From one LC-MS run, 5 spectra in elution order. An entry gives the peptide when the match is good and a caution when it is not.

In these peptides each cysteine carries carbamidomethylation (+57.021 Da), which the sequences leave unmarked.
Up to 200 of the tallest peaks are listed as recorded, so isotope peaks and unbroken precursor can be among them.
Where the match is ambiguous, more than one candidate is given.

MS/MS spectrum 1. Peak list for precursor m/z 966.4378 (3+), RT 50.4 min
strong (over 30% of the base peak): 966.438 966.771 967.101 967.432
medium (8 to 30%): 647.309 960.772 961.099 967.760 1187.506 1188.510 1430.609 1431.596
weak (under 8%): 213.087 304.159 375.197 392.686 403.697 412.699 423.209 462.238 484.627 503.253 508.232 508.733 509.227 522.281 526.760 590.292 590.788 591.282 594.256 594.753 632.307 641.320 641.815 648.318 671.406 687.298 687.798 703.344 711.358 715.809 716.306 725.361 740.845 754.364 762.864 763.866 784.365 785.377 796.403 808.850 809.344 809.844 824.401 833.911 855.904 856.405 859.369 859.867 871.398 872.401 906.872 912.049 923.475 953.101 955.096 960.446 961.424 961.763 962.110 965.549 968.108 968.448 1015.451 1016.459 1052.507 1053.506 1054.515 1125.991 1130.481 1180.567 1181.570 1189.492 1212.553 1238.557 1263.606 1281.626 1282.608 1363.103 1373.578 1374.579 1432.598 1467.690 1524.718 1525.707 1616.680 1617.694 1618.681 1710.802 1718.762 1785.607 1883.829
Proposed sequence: RHEVGSSAVEQTWGWGDGSSHGSQAER - 99%
Fragment matches:
y2+ +ER	304.159
y3+ +A	375.197
y4+ +Q	503.253
y5+ +S	590.292
y6+ +G	647.309
y7+ +H	784.365
y7++	392.686
y8+ +S	871.398
y10+ +GS	1015.451
y10++	508.232
y11+ +D	1130.481
y12+ +G	1187.506
y12++	594.256
y13+ +W	1373.578
y13++	687.298
y14+ +G	1430.609
y14++	715.809
y15+ +W	1616.680
y15++	808.850
y16++ +T	859.369
b3+ +RHE	423.209
b4+ +V	522.281
b8+	824.401
b8++	412.699
b9+ +V	923.475
b9++	462.238
b10+ +E	1052.507
b10++	526.760
b11+ +Q	1180.567
b11++	590.788
b12+ +T	1281.626
b12++	641.320
b13+ +W	1467.690
b14+ +G	1524.718
b14++	762.864
b15+ +W	1710.802
b15++	855.904
b21++	1125.991
b8-H2O++	403.697
b12-H2O+	1263.606
b12-H2O++	632.307
b13-H2O++	725.361
b14-NH3++	754.364
b23-NH3++	1189.492
a8+	796.403
p-H2O+++	960.446
p+++	966.438
y10++ iso1	508.733
y12++ iso1	594.753
y6+ iso1	648.318
y13++ iso1	687.798
y14++ iso1	716.306
y15++ iso1	809.344
y15++ iso2	809.844
b15++ iso1	856.405
y8+ iso1	872.401
p-H2O+++ iso1	960.772
p-H2O+++ iso2	961.099
p+++ iso1	966.771
p+++ iso2	967.101
p+++ iso3	967.432
y10+ iso1	1016.459
b10+ iso1	1053.506
b10+ iso2	1054.515
b11+ iso1	1181.570
y12+ iso1	1188.510
y13+ iso1	1374.579
y15+ iso1	1617.694

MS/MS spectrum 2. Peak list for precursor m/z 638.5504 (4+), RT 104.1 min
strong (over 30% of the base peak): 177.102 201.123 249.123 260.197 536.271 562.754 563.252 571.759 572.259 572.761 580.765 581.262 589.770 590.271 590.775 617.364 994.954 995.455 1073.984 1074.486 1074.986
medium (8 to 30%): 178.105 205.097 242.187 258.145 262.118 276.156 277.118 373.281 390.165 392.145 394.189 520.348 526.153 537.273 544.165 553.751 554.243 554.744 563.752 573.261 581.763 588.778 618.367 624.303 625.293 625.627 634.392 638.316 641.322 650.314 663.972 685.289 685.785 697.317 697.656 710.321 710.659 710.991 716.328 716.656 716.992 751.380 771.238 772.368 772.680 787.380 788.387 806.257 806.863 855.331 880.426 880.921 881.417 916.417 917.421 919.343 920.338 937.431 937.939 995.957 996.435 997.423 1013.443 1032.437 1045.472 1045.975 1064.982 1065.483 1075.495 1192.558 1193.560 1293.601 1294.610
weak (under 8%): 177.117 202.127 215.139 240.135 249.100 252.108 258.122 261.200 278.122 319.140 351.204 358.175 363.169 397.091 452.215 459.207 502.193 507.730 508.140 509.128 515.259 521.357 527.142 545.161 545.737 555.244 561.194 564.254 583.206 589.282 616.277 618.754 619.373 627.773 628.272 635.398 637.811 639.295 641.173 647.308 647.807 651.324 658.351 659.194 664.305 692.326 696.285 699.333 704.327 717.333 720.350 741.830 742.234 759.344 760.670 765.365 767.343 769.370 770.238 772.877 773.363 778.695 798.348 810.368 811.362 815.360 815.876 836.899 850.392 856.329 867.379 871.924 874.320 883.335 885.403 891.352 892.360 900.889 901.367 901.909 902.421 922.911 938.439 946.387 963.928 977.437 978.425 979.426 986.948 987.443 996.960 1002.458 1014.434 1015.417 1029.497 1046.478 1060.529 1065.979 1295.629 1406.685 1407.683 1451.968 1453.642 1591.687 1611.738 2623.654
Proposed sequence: TVGFGTNN(+0.98)SEHITYLEHNPYEK - 50% / TVGFGTN(+0.98)NSEHITYLEHNPYEK - 45%
Too few site-determining ions to place the modification firmly.
Fragment matches (first sequence):
y2+ +EK	276.156
y4+ +PY	536.271
y5+ +N	650.314
y6+ +H	787.380
y6++	394.189
y7+ +E	916.417
y8+ +L	1029.497
y8++	515.259
y9+ +Y	1192.558
y10+ +T	1293.601
y10++	647.308
y11+ +I	1406.685
y12++ +H	772.368
y13++ +E	836.899
y14++ +S	880.426
y15++ +N(+0.98)	937.939
y15+++	625.627
y16++ +N	994.954
y17++ +T	1045.472
y17+++	697.317
y18++ +G	1073.984
y18+++	716.328
b2+ +TV	201.123
b3+ +G	258.145
b20+++	759.344
y6-H2O+	769.370
y18-H2O++	1064.982
b3-H2O+	240.135
internal-GFG	262.118
internal-GFGT	363.169
internal-PYE	390.165
b2+ iso1	202.127
y4+ iso1	537.273
y10++ iso1	647.807
y17+++ iso1	697.656
y18+++ iso1	716.656
y18+++ iso2	716.992
y18+++ iso3	717.333
y12++ iso1	772.877
y6+ iso1	788.387
y14++ iso1	880.921
y14++ iso2	881.417
y7+ iso1	917.421
y15++ iso1	938.439
y16++ iso1	995.455
y16++ iso2	995.957
y17++ iso1	1045.975
y17++ iso2	1046.478
y18-H2O++ iso1	1065.483
y18-H2O++ iso2	1065.979
y18++ iso1	1074.486
y18++ iso2	1074.986
y18++ iso3	1075.495
y9+ iso1	1193.560
y10+ iso1	1294.610
y11+ iso1	1407.683

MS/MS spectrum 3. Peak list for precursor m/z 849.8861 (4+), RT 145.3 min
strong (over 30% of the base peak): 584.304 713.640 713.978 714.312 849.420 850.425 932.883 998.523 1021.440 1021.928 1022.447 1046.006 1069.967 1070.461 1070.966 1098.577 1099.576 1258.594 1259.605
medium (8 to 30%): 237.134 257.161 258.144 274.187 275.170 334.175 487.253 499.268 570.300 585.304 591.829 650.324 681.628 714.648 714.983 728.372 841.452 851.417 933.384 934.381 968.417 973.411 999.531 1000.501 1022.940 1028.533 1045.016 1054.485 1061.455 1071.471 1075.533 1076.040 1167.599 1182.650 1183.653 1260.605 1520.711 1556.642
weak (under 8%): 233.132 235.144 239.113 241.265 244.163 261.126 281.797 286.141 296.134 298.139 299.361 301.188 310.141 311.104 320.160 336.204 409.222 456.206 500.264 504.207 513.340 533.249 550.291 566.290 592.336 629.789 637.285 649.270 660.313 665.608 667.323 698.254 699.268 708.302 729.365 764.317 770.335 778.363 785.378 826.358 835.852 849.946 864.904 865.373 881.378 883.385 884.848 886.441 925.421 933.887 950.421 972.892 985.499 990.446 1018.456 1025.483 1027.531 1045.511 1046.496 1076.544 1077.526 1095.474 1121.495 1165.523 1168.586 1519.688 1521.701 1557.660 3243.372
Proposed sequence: LGYVTGHIWACPPSEGDDYIFHCHPPDQK - 90%
Fragment matches:
y2+ +QK	275.170
y4+ +PD	487.253
y5+ +P	584.304
y7+ +CH	881.378
y8+ +H	1018.456
y9+ +F	1165.523
y16++	972.892
y17++ +P	1021.440
y18++ +P	1069.967
y18+++	713.640
b3+ +LGY	334.175
b7+	728.372
b8+ +I	841.452
b9+ +W	1027.531
b10+ +A	1098.577
b11+ +C	1258.594
y2-H2O+	257.161
y2-NH3+	258.144
y5-H2O+	566.290
y12-NH3++	770.335
y18-NH3++	1061.455
internal-TGH	296.134
internal-PPD	310.141
internal-GYV	320.160
internal-TGHI	409.222
y5+ iso1	585.304
y18+++ iso1	713.978
y18+++ iso2	714.312
y18+++ iso3	714.648
b9+ iso1	1028.533
y18++ iso1	1070.461
y18++ iso2	1070.966
y18++ iso3	1071.471
b10+ iso1	1099.576
b11+ iso1	1259.605
b11+ iso2	1260.605

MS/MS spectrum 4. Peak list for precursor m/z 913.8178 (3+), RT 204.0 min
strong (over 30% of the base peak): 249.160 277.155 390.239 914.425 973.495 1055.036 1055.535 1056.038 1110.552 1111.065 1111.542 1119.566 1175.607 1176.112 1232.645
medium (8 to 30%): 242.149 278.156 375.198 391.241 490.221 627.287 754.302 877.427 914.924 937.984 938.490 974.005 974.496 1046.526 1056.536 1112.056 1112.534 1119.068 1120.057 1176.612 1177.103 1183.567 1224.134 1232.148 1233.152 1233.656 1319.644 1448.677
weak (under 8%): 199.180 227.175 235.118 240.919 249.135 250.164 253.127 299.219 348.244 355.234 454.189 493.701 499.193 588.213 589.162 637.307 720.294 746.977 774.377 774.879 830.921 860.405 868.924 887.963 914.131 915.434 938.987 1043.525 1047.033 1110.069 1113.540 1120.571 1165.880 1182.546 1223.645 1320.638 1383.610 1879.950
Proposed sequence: IYLLQYATLLVEHAPHHIHDNNK - 99%
Fragment matches:
y3+ +NNK	375.198
y4+ +D	490.221
y5+ +H	627.287
y7+ +HI	877.427
y9+ +PH	1111.542
y11+ +HA	1319.644
y12+ +E	1448.677
y13++ +V	774.377
y14++ +L	830.921
y16++ +TL	937.984
y17++ +A	973.495
y18++ +Y	1055.036
y19++ +Q	1119.068
y20++ +L	1175.607
y21++ +L	1232.148
b2+ +IY	277.155
b3+ +L	390.239
y7-NH3+	860.405
y18-NH3++	1046.526
y19-H2O++	1110.069
y19-NH3++	1110.552
y21-NH3++	1223.645
a2+	249.160
internal-LL-CO	199.180
internal-LL	227.175
internal-PH	235.118
internal-LQ	242.149
internal-LLQ	355.234
a2+ iso1	250.164
b2+ iso1	278.156
b3+ iso1	391.241
y13++ iso1	774.879
y16++ iso1	938.490
y16++ iso2	938.987
y17++ iso1	974.005
y18-NH3++ iso1	1047.033
y18++ iso1	1055.535
y18++ iso2	1056.038
y18++ iso3	1056.536
y19++ iso1	1119.566
y20++ iso1	1176.112
y20++ iso2	1176.612
y11+ iso1	1320.638

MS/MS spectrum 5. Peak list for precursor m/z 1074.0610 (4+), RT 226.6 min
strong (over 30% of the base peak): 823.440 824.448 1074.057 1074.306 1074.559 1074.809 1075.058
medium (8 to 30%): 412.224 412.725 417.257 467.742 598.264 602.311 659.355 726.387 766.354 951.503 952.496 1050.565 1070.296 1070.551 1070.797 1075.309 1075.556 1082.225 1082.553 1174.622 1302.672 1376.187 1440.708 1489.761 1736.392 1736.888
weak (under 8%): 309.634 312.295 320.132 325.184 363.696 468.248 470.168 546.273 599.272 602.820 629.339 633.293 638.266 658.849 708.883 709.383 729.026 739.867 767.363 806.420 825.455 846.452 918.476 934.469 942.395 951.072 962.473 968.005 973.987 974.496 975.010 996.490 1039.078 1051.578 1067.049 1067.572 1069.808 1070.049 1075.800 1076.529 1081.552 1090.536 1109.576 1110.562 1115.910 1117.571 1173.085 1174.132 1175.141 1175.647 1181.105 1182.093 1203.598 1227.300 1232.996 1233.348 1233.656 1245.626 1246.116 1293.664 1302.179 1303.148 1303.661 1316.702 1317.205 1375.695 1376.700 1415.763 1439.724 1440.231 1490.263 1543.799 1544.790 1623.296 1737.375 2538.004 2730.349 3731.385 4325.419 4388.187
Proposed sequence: KPCPDPAPVQLIVQFLEQASKPSVNEQNQVQPPPDNKR - 99%
Fragment matches:
y3+ +NKR	417.257
y5+ +PD	629.339
y6+ +P	726.387
y6++	363.696
y7+ +P	823.440
y7++	412.224
y8+ +Q	951.503
y9+ +V	1050.565
y17++	973.987
y19++ +SK	1081.552
y21++ +QA	1181.105
y22++ +E	1245.626
y24++ +FL	1375.695
y25++ +Q	1439.724
b5+	598.264
b7+ +PA	766.354
b9+ +PV	962.473
b10+ +Q	1090.536
b11++ +L	602.311
b12+ +I	1316.702
b12++	658.849
b13+ +V	1415.763
b21++	1174.132
y7-NH3+	806.420
y8-NH3+	934.469
y8-NH3++	467.742
p-NH3++++	1069.808
p++++	1074.057
internal-PVQ	325.184
internal-PCPD	470.168
y7++ iso1	412.725
y8-NH3++ iso1	468.248
b5+ iso1	599.272
b7+ iso1	767.363
y7+ iso1	824.448
y7+ iso2	825.455
y17++ iso1	974.496
p-NH3++++ iso1	1070.049
p-NH3++++ iso2	1070.296
p-NH3++++ iso3	1070.551
p++++ iso1	1074.306
p++++ iso2	1074.559
p++++ iso3	1074.809
y22++ iso1	1246.116
y24++ iso1	1376.187
y24++ iso2	1376.700
y25++ iso1	1440.231

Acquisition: Sample organism: Homo sapiens. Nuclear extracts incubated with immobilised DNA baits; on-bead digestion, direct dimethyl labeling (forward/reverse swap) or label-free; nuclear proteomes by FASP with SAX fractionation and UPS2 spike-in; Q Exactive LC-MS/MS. The sample: material: peripheral blood mononuclear cell nuclear extract; treatment: none (nuclear proteome); extract: nuclear extract, FASP digest; method: label-free, SAX fractionation; fraction: SAX pH 4. Enzyme: trypsin. Spectra were acquired by HCD fragmentation.